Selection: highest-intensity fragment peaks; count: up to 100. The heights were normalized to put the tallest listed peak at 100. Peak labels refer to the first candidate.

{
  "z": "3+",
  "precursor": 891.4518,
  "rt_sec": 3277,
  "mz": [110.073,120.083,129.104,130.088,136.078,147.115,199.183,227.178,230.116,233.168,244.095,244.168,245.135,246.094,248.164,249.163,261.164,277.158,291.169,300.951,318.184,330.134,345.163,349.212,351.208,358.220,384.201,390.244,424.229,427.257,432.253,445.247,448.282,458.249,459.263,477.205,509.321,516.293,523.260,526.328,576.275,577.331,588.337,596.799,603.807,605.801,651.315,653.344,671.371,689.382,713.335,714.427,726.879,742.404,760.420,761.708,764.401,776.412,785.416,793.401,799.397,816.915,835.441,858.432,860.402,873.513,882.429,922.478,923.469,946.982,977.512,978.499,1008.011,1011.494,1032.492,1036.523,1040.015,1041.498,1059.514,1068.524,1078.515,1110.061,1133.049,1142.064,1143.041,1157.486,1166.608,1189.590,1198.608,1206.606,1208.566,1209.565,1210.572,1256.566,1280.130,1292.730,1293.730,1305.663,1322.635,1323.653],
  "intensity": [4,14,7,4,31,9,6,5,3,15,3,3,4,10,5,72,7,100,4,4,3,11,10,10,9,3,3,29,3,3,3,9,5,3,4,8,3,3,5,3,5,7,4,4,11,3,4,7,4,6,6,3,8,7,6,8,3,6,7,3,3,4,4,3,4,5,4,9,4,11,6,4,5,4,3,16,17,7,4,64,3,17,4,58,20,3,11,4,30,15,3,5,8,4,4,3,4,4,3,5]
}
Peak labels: 147.115 = y1 +K, 248.164 = y2 +T, 349.212 = y3 +T, 448.282 = y4 +V, 577.331 = y5 +E, 793.401 = y7 +TD, 816.915 = y14²⁺, 946.982 = y16²⁺ +LM[Oxidation], 1011.494 = y17²⁺ +E, 1040.015 = y18²⁺ +G, 1068.524 = y19²⁺ +G, 1142.064 = y20²⁺ +F, 761.708 = y20³⁺, 1198.608 = y21²⁺ +L, 1280.130 = y22²⁺ +Y, 277.158 = b2 +LY, 390.244 = b3 +L, 129.104 = y1-H2O, 130.088 = y1-NH3, 1008.011 = y18-CH4SO²⁺, 1036.523 = y19-CH4SO²⁺, 1059.514 = y19-H2O²⁺, 1110.061 = y20-CH4SO²⁺, 1133.049 = y20-H2O²⁺, 1166.608 = y21-CH4SO²⁺, 1189.590 = y21-H2O²⁺, 249.163 = a2, 233.168 = internal LF-CO, 244.095 = internal NE, 261.164 = internal LF, 318.184 = internal LFG, 424.229 = internal YLF, 120.083 = imm(F), 136.078 = imm(Y)
Candidates, best first:
- LYLFGGELM[Oxidation]NERPETITDEVTTK 99%
Modifications: oxidation on M9
Error: +10.6 ppm
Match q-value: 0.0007
Source protein: DEAD/DEAH box helicase (RAK27_08325, A0AAW9K1C6)
Residues: 359-381
Species: Carnobacterium maltaromaticum
Stretches of unproven order: L8-M9, N10-I16, T17-D18
Another precursor seems to contribute: MNVLLMEEQTDALSGK, charge 2, m/z 889.95; its peaks: 246.094 = b2, 291.169 = y3, 345.163 = b3, 458.249 = b4, 1208.566 = y11

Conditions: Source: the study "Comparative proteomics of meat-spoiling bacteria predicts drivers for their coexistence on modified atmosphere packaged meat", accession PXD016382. Conditions of this sample: material: bacterial cells; medium: meat simulation medium; time: exponential growth phase. The digesting enzyme was trypsin. Fragmentation was carried out by HCD, with Q Exactive HF-X as the instrument.